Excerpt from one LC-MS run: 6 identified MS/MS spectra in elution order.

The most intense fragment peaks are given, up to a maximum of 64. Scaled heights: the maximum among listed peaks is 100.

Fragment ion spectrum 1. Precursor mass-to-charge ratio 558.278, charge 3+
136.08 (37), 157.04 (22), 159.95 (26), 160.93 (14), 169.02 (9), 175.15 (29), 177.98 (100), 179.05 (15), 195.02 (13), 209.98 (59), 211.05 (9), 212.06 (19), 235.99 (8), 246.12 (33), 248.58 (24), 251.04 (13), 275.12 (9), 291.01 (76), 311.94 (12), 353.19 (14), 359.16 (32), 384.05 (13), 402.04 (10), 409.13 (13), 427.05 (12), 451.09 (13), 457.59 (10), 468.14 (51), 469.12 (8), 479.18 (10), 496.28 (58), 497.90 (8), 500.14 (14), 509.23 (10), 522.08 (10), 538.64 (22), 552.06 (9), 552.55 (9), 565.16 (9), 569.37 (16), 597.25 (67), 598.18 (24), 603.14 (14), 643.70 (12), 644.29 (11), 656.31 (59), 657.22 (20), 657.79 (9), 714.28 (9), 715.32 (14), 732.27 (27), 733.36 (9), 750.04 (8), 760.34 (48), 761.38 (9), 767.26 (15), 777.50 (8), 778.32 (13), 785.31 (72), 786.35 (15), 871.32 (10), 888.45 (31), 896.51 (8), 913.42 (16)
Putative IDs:
1. RPVDEYKEC[Carbamidomethyl]HLAR (prob. 99%)
Theoretical neutral mass: 1671.8151 Da | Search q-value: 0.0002 | Stretches of unproven order: R1-V3
Assigned peaks: y6 = 785.31 | b5 = 597.25 | y5 = 656.31 | y4 = 496.28 | b4 = 468.14 | b6 = 760.34 | imm Y = 136.08 | y2 = 246.12 | y3 = 359.16 | b7 = 888.45 | y1 = 175.15 | b5 iso1 = 598.18 | y4(2+) = 248.58 | y8(2+) = 538.64 | y1-H2O = 157.04 | y5 iso1 = 657.22 | y7 = 913.42 | y6 iso1 = 786.35 | b3 = 353.19 | b8(2+) = 509.23 | b11(2+) = 714.28 | b6 iso1 = 761.38 | b10(2+) = 657.79 | p-H2O(3+) = 552.55 | b12(2+) or y12-H2O(2+) = 750.04 | b4 iso1 = 469.12

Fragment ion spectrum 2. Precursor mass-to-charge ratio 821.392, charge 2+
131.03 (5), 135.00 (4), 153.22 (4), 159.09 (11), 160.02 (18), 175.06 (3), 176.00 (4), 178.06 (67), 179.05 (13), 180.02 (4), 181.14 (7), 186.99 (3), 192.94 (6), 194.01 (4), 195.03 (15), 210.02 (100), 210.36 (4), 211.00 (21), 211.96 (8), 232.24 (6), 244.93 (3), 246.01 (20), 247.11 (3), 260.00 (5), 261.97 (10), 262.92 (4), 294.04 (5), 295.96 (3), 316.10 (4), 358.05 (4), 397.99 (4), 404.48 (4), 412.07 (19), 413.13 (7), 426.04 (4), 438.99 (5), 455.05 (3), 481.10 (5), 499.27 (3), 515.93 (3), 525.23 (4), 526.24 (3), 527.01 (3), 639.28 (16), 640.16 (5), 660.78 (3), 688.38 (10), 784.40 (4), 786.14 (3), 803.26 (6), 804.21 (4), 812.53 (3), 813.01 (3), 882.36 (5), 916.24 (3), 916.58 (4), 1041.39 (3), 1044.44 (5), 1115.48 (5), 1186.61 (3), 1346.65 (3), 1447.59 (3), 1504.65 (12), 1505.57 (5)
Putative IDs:
1. HGTC[Carbamidomethyl]AAQLDALNSQR (prob. 90%)
Theoretical neutral mass: 1640.7689 Da | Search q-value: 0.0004 | Stretches of unproven order: Q7-L8, A10-Q14
Assigned peaks: b2 = 195.03 | y14 = 1504.65 | y6 = 688.38 | y7 = 803.26 | y9 = 1044.44 | y14 iso1 = 1505.57 | y10 = 1115.48 | y11 = 1186.61 | y13 = 1447.59 | y12 = 1346.65 | b3 = 295.96 | y1 = 175.06 | a5 = 499.27

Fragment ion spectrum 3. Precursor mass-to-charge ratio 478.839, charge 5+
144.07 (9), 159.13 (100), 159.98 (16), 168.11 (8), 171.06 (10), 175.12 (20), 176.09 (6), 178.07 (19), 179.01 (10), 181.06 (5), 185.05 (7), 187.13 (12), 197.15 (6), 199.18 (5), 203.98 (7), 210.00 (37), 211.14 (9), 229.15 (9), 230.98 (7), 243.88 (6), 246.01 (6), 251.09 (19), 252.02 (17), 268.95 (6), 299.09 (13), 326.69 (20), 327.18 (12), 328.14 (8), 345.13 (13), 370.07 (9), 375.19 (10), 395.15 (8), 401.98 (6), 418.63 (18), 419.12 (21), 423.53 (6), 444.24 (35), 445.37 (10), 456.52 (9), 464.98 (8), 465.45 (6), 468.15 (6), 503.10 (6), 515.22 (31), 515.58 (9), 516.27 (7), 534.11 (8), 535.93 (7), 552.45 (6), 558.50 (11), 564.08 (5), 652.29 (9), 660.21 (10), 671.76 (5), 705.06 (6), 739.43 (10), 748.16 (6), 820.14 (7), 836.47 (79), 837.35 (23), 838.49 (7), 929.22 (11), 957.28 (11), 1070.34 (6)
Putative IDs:
1. SVDDYHEC[Carbamidomethyl]HLAKVPSHAVVAR (prob. 99%)
Theoretical neutral mass: 2389.1597 Da | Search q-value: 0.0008 | Stretches of unproven order: S1-V2, D3-V13
Assigned peaks: a2 = 159.13 | y8 = 836.47 | y4 = 444.24 | y5 = 515.22 | y1 = 175.12 | y6(2+) = 326.69 | y3 = 345.13 | b2 = 187.13 | y7 = 739.43 | y4 iso1 = 445.37 | y6 = 652.29 | y2-NH3 = 229.15 | y2 = 246.01

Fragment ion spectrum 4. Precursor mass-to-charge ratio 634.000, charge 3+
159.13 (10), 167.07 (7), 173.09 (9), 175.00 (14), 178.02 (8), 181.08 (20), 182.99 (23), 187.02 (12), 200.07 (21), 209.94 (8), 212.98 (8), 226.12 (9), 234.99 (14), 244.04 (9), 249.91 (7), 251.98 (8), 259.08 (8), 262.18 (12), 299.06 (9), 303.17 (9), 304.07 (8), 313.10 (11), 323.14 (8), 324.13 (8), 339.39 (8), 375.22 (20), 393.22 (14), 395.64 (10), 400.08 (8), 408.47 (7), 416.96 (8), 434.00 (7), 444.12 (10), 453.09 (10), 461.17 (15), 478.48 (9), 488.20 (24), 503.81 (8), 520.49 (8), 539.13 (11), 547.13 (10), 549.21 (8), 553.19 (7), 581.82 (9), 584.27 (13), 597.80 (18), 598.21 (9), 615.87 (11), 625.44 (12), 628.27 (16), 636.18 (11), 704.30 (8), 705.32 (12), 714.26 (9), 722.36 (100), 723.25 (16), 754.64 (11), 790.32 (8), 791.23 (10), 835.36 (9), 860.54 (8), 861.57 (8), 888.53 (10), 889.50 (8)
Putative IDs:
1. QVLHADSGPC[Carbamidomethyl]LPHLLSR (prob. 99%)
Theoretical neutral mass: 1898.9785 Da | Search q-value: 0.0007 | Stretches of unproven order: Q1-A5, D6-P9
Assigned peaks: y6 = 722.36 | y4 = 488.20 | a2 = 200.07 | y3 = 375.22 | p-H2O(3+) = 628.27 | y6 iso1 = 723.25 | b4-NH3 = 461.17 | y1 = 175.00 | y2 = 262.18 | y5 = 625.44 | a3 or y5(2+) = 313.10 | y9(2+) or b15(3+) = 547.13 | b9(2+) = 453.09 | y7 = 835.36 | b3-H2O = 323.14 | b8-H2O = 790.32 | b5 = 549.21 | y6-H2O = 704.30

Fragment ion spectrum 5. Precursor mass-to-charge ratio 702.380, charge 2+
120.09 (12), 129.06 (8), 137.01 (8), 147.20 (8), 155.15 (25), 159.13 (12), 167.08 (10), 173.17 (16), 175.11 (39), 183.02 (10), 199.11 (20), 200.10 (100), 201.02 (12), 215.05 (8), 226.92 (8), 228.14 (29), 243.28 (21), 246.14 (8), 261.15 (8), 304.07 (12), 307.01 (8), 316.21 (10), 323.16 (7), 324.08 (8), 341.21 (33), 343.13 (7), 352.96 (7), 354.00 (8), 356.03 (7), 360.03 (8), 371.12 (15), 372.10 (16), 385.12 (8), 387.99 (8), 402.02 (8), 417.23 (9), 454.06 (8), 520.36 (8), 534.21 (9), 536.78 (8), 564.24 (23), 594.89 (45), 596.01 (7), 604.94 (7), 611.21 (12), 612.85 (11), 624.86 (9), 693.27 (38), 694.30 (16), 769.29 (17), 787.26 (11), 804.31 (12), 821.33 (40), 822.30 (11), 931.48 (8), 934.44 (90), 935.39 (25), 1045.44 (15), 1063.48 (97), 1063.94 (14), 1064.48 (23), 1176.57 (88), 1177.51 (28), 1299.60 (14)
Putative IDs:
1. NLLELQEFIER (prob. 99%)
Theoretical neutral mass: 1402.7456 Da | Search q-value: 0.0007 | Stretches of unproven order: N1-L2
Assigned peaks: a2 = 200.10 | y8 = 1063.48 | y7 = 934.44 | y9 = 1176.57 | y6 = 821.33 | y1 = 175.11 | y5 = 693.27 | b3 = 341.21 | b2 = 228.14 | y9 iso1 = 1177.51 | y7 iso1 = 935.39 | y4 = 564.24 | y8-H2O = 1045.44 | y2 = 304.07 | y6-NH3 = 804.31 | imm F = 120.09 | y6 iso1 = 822.30 | y3 = 417.23 | b3-NH3 = 324.08 | b3-H2O = 323.16

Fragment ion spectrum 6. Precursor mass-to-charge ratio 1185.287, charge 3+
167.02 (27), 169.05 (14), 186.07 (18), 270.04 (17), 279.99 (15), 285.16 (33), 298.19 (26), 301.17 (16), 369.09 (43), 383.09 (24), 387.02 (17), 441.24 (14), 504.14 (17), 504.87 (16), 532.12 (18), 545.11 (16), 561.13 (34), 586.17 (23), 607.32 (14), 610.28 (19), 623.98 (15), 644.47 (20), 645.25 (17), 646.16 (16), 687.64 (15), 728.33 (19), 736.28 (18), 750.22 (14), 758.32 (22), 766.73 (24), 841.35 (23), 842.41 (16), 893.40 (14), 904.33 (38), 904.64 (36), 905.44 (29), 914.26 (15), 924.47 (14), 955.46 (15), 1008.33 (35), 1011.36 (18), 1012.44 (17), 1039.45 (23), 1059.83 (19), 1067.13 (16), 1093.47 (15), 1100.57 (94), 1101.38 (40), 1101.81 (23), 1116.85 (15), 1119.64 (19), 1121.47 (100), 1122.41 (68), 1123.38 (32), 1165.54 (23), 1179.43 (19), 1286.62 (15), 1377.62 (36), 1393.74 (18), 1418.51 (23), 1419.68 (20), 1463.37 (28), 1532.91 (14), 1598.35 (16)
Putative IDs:
1. HYVSC[Carbamidomethyl]FVDLPSIIFTINGINYPVPAEAYILK (prob. 90%)
Theoretical neutral mass: 3552.8367 Da | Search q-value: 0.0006 | Stretches of unproven order: H1-Y2, V3-V7, P10-I12, I13-I19, N20-Y21, P22-V23, P24-A25, A27-K31
Assigned peaks: b9 = 1121.47 | y10 = 1100.57 | b9 iso1 = 1122.41 | y6(2+) = 369.09 | y10 iso1 = 1101.38 | y8 = 904.33 | y12 = 1377.62 | b8 = 1008.33 | b9(2+) = 561.13 | b12 = 1418.51 | b12 iso1 = 1419.68 | p-H2O(3+) = 1179.43 | y6 = 736.28 | b2 = 301.17 | b8(2+) = 504.87 | a9 = 1093.47 | y5 = 607.32 | b7 = 893.40

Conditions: Proteolysis: trypsin. Fragmentation by HCD. Expect fragment mass errors of up to 0.5 m/z.